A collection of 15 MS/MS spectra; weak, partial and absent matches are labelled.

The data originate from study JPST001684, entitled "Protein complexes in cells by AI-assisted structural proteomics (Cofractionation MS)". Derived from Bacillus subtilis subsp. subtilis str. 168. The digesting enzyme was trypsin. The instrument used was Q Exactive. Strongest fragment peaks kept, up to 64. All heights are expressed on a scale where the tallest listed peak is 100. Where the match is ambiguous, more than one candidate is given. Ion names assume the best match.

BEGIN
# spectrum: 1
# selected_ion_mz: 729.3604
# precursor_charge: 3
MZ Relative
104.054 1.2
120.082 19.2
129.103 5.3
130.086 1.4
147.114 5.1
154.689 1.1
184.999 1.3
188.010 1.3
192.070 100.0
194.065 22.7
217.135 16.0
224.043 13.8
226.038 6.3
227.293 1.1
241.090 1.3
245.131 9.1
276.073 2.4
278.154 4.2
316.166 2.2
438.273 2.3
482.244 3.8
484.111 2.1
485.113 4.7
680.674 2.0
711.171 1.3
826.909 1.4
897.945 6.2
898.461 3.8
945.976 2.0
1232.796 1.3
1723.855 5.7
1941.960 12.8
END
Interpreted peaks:
- y1 +K, 147.114
- y2 +M, 278.154
- y4 +GF, 482.244
- y15^2+, 826.909
- y16 +A, 1723.855
- y17^2+ +A, 897.945
- y18 +F, 1941.960
- b2 +FP, 245.131
- y1-H2O, 129.103
- y1-NH3, 130.086
- b18-H2O^2+, 945.976
- a2, 217.135
- internal PFA, 316.166
- Imm-M, 104.054
- Imm-F, 120.082
Assignment: FPFAANGRALSLNETDGFMK
Conf.: fairly confident, 90%
Backbone bonds with an ion: 7 of 19 | Source protein: Dihydrolipoyl dehydrogenase (pdhD, P21880) | Precursor neutral mass: 2185.059 Da

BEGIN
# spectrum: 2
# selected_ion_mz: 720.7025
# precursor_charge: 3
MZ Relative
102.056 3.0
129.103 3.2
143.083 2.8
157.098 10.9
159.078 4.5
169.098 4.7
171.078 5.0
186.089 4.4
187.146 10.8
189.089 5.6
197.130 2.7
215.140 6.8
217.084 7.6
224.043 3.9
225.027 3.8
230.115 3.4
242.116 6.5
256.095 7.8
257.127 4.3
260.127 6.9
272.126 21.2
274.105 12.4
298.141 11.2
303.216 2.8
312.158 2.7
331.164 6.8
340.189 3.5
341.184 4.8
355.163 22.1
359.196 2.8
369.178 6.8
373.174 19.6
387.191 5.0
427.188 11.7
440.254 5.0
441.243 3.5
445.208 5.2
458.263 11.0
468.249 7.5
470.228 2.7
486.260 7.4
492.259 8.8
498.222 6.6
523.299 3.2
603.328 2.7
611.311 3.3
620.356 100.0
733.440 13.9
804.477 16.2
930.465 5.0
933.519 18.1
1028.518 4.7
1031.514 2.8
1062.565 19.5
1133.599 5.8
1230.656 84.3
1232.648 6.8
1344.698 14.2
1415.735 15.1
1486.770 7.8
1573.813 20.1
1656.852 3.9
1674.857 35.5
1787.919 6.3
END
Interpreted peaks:
- y2 +RK, 303.216
- y4 +GY, 523.299
- y5 +P, 620.356
- y6 +L, 733.440
- y7 +A, 804.477
- y8 +E, 933.519
- y9 +E, 1062.565
- y10 +A, 1133.599
- y11 +P, 1230.656
- y12 +N, 1344.698
- y13 +A, 1415.735
- y14 +A, 1486.770
- y15 +S, 1573.813
- y16 +T, 1674.857
- b2 +VG, 157.098
- b3 +D, 272.126
- b4 +T, 373.174
- b5 +I, 486.260
- b10, 930.465
- y5-NH3, 603.328
- y8-H2O^2+, 458.263
- y16-H2O, 1656.852
- b4-H2O, 355.163
- b5-H2O, 468.249
- a2, 129.103
- internal AA, 143.083
- internal SA, 159.078
- internal PA, 169.098
- internal TS-H2O, 171.078
- internal AN, 186.089
- internal TI-CO, 187.146
- internal TS, 189.089
- internal TI-H2O, 197.130
- internal TI, 215.140
- internal DT, 217.084
- internal SAA, 230.115
- internal TSA-H2O, 242.116
- internal GDT-H2O, 256.095
- internal AAN, 257.127
- internal TSA, 260.127
- internal GDT, 274.105
- internal PAE, 298.141
- internal TSAA, 331.164
- internal GDTI, 387.191
- internal PAEE, 427.188
- internal PAEEA, 498.222
- internal PAEEAL, 611.311
- Imm-E, 102.056
Assignment: VGDTITSAANPAEEALPGYRK
Conf.: confident, 99%
Backbone bonds with an ion: 17 of 20 | Source protein: Elongation factor 4 (lepA, P37949) | Precursor neutral mass: 2159.086 Da

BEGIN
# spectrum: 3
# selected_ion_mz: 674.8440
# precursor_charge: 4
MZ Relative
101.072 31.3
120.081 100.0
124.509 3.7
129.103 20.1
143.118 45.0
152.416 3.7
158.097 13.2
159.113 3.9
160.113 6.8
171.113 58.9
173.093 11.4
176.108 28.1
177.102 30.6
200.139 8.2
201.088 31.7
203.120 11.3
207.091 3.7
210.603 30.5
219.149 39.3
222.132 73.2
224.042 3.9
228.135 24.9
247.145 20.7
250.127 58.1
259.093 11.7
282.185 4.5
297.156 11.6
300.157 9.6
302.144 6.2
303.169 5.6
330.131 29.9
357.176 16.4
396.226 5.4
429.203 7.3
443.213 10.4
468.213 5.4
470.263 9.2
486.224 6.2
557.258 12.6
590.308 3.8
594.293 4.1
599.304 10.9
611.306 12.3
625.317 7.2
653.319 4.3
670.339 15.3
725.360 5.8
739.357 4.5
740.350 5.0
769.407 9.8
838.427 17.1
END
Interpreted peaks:
- y5, 599.304
- y5^2+, 300.157
- y7 +AV, 769.407
- b2 +AE, 201.088
- b5 +NEL, 557.258
- a2, 173.093
- prec-H2O^4+, 670.339
Assignment: AENELQSILDEVSVEIGTAVSEHVK
Conf.: tentative, 60%
Next best: something unlisted (tentative, 40%)
Precursor neutral mass: 2695.347 Da

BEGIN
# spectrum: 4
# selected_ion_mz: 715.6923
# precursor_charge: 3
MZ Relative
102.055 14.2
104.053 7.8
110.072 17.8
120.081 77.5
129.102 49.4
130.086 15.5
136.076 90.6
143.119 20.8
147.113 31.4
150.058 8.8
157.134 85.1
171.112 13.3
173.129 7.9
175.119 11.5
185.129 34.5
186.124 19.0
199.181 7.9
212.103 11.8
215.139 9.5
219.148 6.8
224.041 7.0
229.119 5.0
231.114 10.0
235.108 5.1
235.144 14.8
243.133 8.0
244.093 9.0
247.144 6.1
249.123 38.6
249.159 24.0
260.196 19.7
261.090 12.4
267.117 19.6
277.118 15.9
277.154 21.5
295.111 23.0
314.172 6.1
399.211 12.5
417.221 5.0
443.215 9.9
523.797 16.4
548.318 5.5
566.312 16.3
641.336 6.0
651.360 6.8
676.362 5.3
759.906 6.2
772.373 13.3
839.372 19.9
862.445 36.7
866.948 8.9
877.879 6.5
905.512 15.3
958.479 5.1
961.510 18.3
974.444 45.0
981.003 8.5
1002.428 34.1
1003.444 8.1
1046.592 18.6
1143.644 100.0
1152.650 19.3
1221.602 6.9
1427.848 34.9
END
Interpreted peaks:
- y1 +K, 147.113
- y2 +L, 260.196
- y10, 1046.592
- y10^2+, 523.797
- y11 +P, 1143.644
- b7, 839.372
- b8 +Y, 1002.428
- y1-H2O, 129.102
- y1-NH3, 130.086
- a8, 974.444
- Imm-E, 102.055
- Imm-F, 120.081
- Imm-Y, 136.076
Assignment: ARDYFEGYPPSSPSFAILK
Conf.: fairly confident, 90%
Backbone bonds with an ion: 5 of 18 | Source protein: Bacilliredoxin BrxB (brxB, P54534) | Precursor neutral mass: 2144.055 Da

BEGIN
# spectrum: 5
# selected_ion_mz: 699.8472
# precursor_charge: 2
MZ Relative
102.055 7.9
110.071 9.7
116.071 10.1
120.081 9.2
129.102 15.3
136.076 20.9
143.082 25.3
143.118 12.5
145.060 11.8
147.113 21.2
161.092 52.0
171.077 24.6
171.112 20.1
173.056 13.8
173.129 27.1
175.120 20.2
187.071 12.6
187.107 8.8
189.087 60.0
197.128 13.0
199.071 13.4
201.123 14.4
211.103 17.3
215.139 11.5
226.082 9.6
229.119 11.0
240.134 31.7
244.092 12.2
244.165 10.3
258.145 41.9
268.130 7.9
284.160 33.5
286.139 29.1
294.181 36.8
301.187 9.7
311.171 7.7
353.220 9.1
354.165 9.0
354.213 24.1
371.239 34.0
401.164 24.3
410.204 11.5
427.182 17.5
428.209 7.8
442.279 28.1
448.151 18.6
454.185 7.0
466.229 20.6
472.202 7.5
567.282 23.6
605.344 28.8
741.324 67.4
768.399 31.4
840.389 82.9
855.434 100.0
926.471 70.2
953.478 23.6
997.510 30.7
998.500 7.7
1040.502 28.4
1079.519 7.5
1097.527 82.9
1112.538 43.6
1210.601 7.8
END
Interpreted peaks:
- y1 +K, 147.113
- y2 +F, 294.181
- y4 +GD, 466.229
- y5 +T, 567.282
- y6 +C[+71.0371], 741.324
- y7 +V, 840.389
- y8 +I, 953.478
- y9 +S, 1040.502
- y10 +G, 1097.527
- y11 +L, 1210.601
- b2 +TS, 189.087
- y1-H2O, 129.102
- y10-H2O, 1079.519
- b2-H2O, 171.077
- b3-H2O, 284.160
- b5-H2O, 428.209
- a2, 161.092
- internal SLG-H2O, 240.134
- internal SLG, 258.145
- internal C[+71.0371]TGD, 448.151
- Imm-F, 120.081
Assignment: TSLGSIVC[+71.0371]TGDFK
Conf.: fairly confident, 90%
Source protein: Ribonuclease J2 (rnjB, O31760) | Precursor neutral mass: 1397.680 Da

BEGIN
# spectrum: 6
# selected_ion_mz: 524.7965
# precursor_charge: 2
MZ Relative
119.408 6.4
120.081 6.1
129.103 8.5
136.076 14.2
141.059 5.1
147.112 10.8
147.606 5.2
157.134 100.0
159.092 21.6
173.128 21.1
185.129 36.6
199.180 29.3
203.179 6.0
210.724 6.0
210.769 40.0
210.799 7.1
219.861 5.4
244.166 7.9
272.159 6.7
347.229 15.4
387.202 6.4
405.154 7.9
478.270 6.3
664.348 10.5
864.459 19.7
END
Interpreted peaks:
- y1 +K, 147.112
- y3 +SL, 347.229
- y4 +M, 478.270
- y5 +W, 664.348
- y7 +SI, 864.459
- b2 +AL, 185.129
- b3 +S, 272.159
- y1-H2O, 129.103
- a2, 157.134
- a3, 244.166
- internal SIW, 387.202
- Imm-W, 159.092
Assignment: ALSIWMSLK
Conf.: confident, 99%
Backbone bonds with an ion: 6 of 8 | Source protein: Cryptic catabolic NAD-specific glutamate dehydrogenase GudB (gudB, P50735) | Precursor neutral mass: 1047.578 Da

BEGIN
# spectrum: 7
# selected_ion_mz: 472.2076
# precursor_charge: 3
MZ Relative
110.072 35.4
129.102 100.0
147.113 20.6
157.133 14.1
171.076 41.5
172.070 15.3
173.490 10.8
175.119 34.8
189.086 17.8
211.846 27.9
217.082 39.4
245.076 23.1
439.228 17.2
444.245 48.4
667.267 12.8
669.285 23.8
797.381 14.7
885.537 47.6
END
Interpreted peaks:
- y1 +R, 175.119
- y3 +YT, 439.228
- y5 +DD, 669.285
- y6 +K, 797.381
- b2 +TD, 217.082
- a2, 189.086
Assignment: TDESNAKDDYTR
Conf.: fairly confident, 90%
Backbone bonds with an ion: 5 of 11 | Source protein: tRNA(Ile)-lysidine synthase (tilS, P37563) | Precursor neutral mass: 1413.601 Da

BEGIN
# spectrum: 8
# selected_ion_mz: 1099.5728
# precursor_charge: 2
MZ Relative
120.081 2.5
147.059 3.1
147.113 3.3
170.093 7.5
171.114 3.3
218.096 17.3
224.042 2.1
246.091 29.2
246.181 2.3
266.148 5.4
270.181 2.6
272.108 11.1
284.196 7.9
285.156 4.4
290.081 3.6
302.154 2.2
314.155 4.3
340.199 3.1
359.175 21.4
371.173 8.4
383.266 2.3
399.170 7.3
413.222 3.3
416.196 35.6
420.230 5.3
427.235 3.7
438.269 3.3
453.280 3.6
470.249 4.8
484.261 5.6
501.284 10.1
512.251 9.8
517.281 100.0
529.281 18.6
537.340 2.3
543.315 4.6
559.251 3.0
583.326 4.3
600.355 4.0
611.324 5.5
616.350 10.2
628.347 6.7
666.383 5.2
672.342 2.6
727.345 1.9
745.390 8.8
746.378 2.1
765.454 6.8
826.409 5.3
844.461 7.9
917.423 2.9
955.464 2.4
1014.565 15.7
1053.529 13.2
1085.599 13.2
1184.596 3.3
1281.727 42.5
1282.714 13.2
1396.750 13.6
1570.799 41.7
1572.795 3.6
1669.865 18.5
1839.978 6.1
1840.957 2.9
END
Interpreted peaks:
- y1 +K, 147.113
- y2 +V, 246.181
- y3 +C[+71.0371], 420.230
- y4 +P, 517.281
- y5 +V, 616.350
- y6 +E, 745.390
- y7 +V, 844.461
- y9 +GL, 1014.565
- y10 +A, 1085.599
- y12 +PV, 1281.727
- y13 +D, 1396.750
- y14 +C[+71.0371], 1570.799
- y15 +V, 1669.865
- y17 +GL, 1839.978
- b2 +NM, 246.091
- b3 +L, 359.175
- b4 +G, 416.196
- b5 +L, 529.281
- b6 +V, 628.347
- b8 +C[+71.0371]D, 917.423
- b4-NH3, 399.170
- b5-NH3, 512.251
- b6-NH3, 611.324
- a2, 218.096
- a5, 501.284
- a6, 600.355
- internal LG, 171.114
- internal GLV, 270.181
- internal PC[+71.0371], 272.108
- internal LGL, 284.196
- internal C[+71.0371]D, 290.081
- internal MLG, 302.154
- internal VPC[+71.0371], 371.173
- internal LGLV, 383.266
- internal PVAGL, 438.269
- internal PVAGLV, 537.340
Assignment: NMLGLVC[+71.0371]DPVAGLVEVPC[+71.0371]VK
Conf.: fairly confident, 90%
Source protein: Probable L-serine dehydratase, alpha chain (sdaAA, O34607) | Precursor neutral mass: 2197.131 Da

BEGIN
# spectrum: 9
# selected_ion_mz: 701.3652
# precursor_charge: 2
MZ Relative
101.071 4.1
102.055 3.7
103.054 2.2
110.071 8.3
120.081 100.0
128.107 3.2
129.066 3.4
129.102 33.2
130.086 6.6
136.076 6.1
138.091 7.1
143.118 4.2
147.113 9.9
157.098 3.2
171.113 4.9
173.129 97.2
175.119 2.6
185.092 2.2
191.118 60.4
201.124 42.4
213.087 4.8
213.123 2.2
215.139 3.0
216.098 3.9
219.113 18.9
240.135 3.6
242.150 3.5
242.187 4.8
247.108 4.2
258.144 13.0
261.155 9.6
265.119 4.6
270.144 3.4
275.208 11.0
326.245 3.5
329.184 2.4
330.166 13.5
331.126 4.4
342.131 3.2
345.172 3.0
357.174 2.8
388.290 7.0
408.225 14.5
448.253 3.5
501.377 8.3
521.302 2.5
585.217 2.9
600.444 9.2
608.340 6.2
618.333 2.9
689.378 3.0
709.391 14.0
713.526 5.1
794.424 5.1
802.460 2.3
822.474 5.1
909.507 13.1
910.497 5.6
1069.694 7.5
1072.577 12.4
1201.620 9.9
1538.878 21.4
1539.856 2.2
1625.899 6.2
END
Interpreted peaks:
- y1 +K, 147.113
- y2 +N, 261.155
- y3 +F, 408.225
- y4 +I, 521.302
- y5 +S, 608.340
- y6 +T, 709.391
- y7 +L, 822.474
- y8 +S, 909.507
- y9 +Y, 1072.577
- y10 +E, 1201.620
- b2 +SI, 201.124
- b3 +E, 330.166
- y1-H2O, 129.102
- y1-NH3, 130.086
- a2, 173.129
- internal LT, 215.139
- Imm-E, 102.055
- Imm-F, 120.081
- Imm-Y, 136.076
Assignment: SIEYSLTSIFNK
Conf.: confident, 99%
Backbone bonds with an ion: 10 of 11 | Source protein: Transcriptional regulatory protein ComA (comA, P14204) | Precursor neutral mass: 1400.716 Da

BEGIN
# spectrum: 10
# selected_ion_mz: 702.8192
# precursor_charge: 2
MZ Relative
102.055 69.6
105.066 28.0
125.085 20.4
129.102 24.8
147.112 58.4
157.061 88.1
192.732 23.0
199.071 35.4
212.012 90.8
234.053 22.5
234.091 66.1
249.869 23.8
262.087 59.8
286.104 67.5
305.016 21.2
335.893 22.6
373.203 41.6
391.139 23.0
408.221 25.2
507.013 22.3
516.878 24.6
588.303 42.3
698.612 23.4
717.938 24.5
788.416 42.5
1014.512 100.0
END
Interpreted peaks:
- y1 +K, 147.112
- y3 +PE, 373.203
- y5 +TN, 588.303
- y7 +SI, 788.416
- y9 +PE, 1014.512
- b2 +SC[+71.0371], 262.087
- y1-H2O, 129.102
- a2, 234.091
- Imm-E, 102.055
Assignment: SC[+71.0371]EPESITNPEK
Conf.: fairly confident, 90%
Source protein: Protein BsdD (bsdD, C0H3U9) | Precursor neutral mass: 1403.624 Da

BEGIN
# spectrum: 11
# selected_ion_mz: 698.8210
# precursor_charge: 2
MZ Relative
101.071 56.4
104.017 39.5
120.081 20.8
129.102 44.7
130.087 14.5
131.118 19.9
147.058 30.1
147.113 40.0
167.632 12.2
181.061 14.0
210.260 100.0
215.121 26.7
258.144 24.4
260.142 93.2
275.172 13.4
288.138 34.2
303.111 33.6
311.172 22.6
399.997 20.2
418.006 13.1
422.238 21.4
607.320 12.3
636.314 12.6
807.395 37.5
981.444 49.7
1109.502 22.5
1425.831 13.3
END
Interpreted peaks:
- y1 +K, 147.113
- y2 +Q, 275.172
- y3 +F, 422.238
- y5 +NA, 607.320
- y7 +AE, 807.395
- y8 +C[+71.0371], 981.444
- y9 +Q, 1109.502
- b2 +LC[+71.0371], 288.138
- y1-H2O, 129.102
- y1-NH3, 130.087
- y2-NH3, 258.144
- a2, 260.142
- internal C[+71.0371]Q, 303.111
- Imm-Q, 101.071
- Imm-F, 120.081
Assignment: LC[+71.0371]QC[+71.0371]AENAFQK
Conf.: fairly confident, 90%
Source protein: Methionine aminopeptidase 2 (mapB, O34484) | Precursor neutral mass: 1395.627 Da

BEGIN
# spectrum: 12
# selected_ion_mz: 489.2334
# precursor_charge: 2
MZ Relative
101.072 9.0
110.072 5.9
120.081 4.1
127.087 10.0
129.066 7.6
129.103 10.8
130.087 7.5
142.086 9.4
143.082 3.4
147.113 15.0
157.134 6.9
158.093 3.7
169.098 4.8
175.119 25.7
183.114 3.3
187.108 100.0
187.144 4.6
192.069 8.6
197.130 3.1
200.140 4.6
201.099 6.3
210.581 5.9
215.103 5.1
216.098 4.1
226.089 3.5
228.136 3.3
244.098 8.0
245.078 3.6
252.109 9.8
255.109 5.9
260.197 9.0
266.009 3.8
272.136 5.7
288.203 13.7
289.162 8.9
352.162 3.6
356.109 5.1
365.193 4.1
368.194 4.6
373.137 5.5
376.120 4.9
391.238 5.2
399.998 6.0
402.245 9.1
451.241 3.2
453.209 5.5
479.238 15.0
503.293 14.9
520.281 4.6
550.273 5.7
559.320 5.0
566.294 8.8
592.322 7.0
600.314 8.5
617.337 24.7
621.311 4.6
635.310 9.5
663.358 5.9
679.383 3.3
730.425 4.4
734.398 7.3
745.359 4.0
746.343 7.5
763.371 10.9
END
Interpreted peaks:
- y1 +K, 147.113
- y2 +L, 260.197
- y3 +M, 391.238
- y4 +E, 520.281
- y5 +D, 635.310
- y6 +Q, 763.371
- b2 +DV, 215.103
- y1-H2O, 129.103
- y1-NH3, 130.087
- y6-H2O, 745.359
- y6-NH3, 746.343
- a2, 187.108
- internal QDE, 373.137
- internal DEM, 376.120
- Imm-Q, 101.072
Assignment: DVQDEMLK
Conf.: confident, 99%
Backbone bonds with an ion: 6 of 7 | Source protein: 3-oxoacyl-[acyl-carrier-protein] reductase FabG (fabG, P51831) | Precursor neutral mass: 976.452 Da

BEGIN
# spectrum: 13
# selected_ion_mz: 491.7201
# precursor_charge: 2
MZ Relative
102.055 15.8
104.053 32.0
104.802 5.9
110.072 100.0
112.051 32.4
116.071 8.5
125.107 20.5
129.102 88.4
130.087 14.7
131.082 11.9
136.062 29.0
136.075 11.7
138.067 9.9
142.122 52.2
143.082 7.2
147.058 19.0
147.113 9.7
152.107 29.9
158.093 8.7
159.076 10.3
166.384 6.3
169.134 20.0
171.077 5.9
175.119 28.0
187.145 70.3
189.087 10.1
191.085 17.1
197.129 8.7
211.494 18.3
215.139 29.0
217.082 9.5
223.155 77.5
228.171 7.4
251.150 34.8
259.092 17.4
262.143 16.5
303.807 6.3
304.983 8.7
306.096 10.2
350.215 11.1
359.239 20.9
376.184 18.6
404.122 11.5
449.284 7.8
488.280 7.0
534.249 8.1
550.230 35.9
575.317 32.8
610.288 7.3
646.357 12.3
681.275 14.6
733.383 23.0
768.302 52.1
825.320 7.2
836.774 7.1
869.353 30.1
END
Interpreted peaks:
- y1 +K, 147.113
- y2 +D, 262.143
- y3 +N, 376.184
- y4 +C[+71.0371], 550.230
- y5 +M, 681.275
- y6 +S, 768.302
- y7 +T, 869.353
- b2 +LT, 215.139
- y1-H2O, 129.102
- y1-NH3, 130.087
- b2-H2O, 197.129
- a2, 187.145
- internal C[+71.0371]ND, 404.122
- Imm-M, 104.053
Assignment: LTSMC[+71.0371]NDK
Conf.: fairly confident, 90%
Source protein: GTP cyclohydrolase 1 type 2 homolog (yqfO, P54472) | Precursor neutral mass: 981.426 Da

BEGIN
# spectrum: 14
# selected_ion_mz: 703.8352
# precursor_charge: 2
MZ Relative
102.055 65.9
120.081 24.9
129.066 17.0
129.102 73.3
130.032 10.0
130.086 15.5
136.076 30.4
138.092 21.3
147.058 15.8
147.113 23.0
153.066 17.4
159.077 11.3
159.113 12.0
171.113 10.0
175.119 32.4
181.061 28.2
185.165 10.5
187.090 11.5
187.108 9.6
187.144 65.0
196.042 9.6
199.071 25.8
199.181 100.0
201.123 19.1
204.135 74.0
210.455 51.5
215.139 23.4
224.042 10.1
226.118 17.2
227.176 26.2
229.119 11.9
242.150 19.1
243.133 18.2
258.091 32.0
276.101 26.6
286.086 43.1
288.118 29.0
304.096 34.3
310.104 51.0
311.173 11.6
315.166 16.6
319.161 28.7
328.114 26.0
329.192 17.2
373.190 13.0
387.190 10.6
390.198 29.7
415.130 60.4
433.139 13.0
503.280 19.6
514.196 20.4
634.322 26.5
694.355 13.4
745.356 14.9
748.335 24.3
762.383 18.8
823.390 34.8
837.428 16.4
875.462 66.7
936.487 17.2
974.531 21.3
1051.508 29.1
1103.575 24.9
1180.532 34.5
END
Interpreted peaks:
- y1 +K, 147.113
- y2 +G, 204.135
- y3 +D, 319.161
- y4 +A, 390.198
- y5 +L, 503.280
- y6 +M, 634.322
- y7 +Q, 762.383
- y8 +L, 875.462
- y9 +V, 974.531
- y10 +E, 1103.575
- b2 +EC[+71.0371], 304.096
- b3 +E, 433.139
- y1-H2O, 129.102
- y1-NH3, 130.086
- y2-NH3, 187.108
- y7-NH3, 745.356
- b2-H2O, 286.086
- b3-H2O, 415.130
- b4-H2O, 514.196
- a1, 102.055
- a2, 276.101
- internal LQM, 373.190
Assignment: EC[+71.0371]EVLQMLADGK
Conf.: fairly confident, 90%
Source protein: Transcriptional regulatory protein DegU (degU, P13800) | Precursor neutral mass: 1405.656 Da

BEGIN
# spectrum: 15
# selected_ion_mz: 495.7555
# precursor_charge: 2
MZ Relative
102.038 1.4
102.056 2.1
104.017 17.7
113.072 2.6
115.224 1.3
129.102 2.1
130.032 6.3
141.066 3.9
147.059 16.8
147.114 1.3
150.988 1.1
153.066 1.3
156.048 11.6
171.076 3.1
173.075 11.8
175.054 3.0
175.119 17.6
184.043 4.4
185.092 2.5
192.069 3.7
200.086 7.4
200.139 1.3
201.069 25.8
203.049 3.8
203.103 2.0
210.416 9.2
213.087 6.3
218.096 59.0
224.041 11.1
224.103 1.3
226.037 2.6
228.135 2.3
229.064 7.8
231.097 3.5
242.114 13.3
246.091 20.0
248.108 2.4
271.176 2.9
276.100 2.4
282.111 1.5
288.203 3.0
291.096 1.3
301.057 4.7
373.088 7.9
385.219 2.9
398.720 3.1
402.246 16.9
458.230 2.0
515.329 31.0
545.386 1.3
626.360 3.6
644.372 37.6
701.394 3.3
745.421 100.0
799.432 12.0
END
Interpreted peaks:
- y1 +R, 175.119
- y2 +I, 288.203
- y3 +N, 402.246
- y4 +L, 515.329
- y5 +E, 644.372
- y6 +T, 745.421
- b2 +AC[+71.0371], 246.091
- y2-NH3, 271.176
- y3-NH3, 385.219
- y5-H2O, 626.360
- a2, 218.096
- internal LN-CO, 200.139
- internal TE-CO, 203.103
- internal TE-H2O, 213.087
- internal LN, 228.135
- internal TE, 231.097
- internal C[+71.0371]T-CO, 248.108
- internal C[+71.0371]T, 276.100
- Imm-E, 102.056
Assignment: AC[+71.0371]TELNIR
Conf.: fairly confident, 90%
Source protein: Pyruvate carboxylase (pyc, Q9KWU4) | Precursor neutral mass: 989.496 Da